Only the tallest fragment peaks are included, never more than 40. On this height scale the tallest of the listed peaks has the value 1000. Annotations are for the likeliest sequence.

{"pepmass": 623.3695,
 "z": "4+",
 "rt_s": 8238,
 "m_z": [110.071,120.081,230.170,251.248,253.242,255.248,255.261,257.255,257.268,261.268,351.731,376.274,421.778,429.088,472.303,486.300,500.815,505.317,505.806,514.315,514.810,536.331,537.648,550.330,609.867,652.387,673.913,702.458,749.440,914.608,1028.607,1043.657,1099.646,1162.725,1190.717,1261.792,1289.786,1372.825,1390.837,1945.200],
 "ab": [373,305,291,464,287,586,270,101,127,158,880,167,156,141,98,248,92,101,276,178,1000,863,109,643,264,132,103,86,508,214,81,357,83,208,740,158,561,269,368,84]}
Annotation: y1 +K(tmt) = 376.274, y2 +E = 505.317, y3 +F = 652.387, y4 +P = 749.440, b4 = 914.608, b5 +E = 1043.657, b6 +F = 1190.717, b7 +V = 1289.786, b8 +T = 1390.837, b8-18 = 1372.825, a6 = 1162.725, a7 = 1261.792, immonium H = 110.071, immonium F = 120.081, tag ion = 230.170
Leading candidate: (tmt)-LK(tmt)VDEFVTHTLPFEK(tmt)
Certainty: near certain, 99%
Formula: C109[13C]12H191N22[15N]3O30
Theoretical neutral mass: 2489.4502 Da
Error: -0.5 ppm
Share of listed intensity explained: 39%
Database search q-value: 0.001
Protein match: S-(hydroxymethyl)glutathione dehydrogenase (A0A3Q2DLU3)
Location: 342-356
Observed mass: 2489.449 Da

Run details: The sample originates from Cyprinodon variegatus. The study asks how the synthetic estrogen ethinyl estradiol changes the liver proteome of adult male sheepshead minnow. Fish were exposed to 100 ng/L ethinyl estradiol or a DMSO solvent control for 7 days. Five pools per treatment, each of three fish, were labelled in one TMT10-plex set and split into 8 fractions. Experimental condition: run type: fraction series; material: liver; sex: male; TMT mix: 5 ethinyl estradiol 100 ng/L pools and 5 solvent control (DMSO) pools; time: 7 days exposure. The proteins were cleaved with trypsin. Acquired on LTQ Orbitrap Elite.